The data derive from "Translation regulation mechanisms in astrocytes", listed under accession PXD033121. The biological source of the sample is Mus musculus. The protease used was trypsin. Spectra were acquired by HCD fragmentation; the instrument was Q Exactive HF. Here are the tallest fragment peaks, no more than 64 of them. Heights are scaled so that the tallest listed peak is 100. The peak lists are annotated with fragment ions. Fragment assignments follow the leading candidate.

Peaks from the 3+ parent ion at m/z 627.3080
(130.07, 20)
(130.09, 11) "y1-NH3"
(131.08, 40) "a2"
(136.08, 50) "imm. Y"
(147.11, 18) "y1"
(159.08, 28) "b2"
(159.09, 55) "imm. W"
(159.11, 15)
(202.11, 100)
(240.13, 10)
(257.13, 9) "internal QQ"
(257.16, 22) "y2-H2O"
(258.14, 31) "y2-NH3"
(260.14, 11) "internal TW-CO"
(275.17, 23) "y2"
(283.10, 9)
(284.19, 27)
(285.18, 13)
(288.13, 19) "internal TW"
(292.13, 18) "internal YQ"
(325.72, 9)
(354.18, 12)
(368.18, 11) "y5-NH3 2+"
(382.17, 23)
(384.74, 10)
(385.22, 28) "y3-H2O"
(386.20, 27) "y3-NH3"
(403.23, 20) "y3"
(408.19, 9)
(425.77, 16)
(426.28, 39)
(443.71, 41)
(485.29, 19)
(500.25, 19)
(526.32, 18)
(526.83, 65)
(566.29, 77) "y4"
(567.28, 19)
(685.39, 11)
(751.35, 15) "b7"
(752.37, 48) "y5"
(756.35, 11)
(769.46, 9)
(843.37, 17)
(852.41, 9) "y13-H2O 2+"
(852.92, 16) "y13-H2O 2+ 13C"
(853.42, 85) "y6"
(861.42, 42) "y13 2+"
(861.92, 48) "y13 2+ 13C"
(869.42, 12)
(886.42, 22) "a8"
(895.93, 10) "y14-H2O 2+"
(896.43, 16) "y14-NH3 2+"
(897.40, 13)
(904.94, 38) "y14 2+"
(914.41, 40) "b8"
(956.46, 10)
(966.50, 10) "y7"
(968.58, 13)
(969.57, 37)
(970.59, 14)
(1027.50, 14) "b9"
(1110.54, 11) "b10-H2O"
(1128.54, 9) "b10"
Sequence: ASGNIH[Carbamidomethyl]NYLTWYQQK
Confidence: 0.65
Also possible: none of these, 0.35